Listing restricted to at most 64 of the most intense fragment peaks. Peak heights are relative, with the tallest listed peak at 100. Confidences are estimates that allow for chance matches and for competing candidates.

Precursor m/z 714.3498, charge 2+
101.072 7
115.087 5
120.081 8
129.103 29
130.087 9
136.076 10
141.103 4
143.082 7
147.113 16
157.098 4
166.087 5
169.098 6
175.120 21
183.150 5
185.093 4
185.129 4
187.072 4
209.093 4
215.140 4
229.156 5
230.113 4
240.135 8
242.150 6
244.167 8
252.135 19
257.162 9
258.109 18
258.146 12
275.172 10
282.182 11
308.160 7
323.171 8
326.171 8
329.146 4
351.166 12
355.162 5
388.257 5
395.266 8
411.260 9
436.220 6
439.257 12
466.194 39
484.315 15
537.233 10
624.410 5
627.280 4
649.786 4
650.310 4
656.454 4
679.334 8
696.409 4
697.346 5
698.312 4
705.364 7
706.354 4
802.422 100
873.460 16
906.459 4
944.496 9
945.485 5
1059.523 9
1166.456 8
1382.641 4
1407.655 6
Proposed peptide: EPAADAAPGPSAAFR [90%]
PTMs: none; Monoisotopic mass: 1426.6841 Da; Neutral mass: 1426.685 Da; Order not shown by the fragments: E1-A4, G9-F14
Fragment ions:
- imm. F, 120.081
- y(1), 175.120
- b(2)-H2O, 209.093
- int. SAA, 230.113
- int. PAA, 240.135
- int. PGP, 252.135
- int. AAD, 258.109
- int. APGP, 323.171
- int. AADA, 329.146
- b(4)-H2O, 351.166
- int. PAAD, 355.162
- b(5)-H2O, 466.194
- b(6)-H2O, 537.233
- y(7), 705.364
- y(8), 802.422
- y(9), 873.460
- y(10), 944.496
- y(11), 1059.523

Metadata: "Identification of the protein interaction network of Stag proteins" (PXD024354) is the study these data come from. The sample was prepared from Homo sapiens. The sample: strain: HCT116 RAD21-mAID-mClover OsTIR1; material: chromatin-bound protein immunoprecipitate. The protease used was trypsin. What were the spectra measured on? Q Exactive. The peak lists were processed by MaxQuant, which moves fragments of known charge to their 1+ m/z.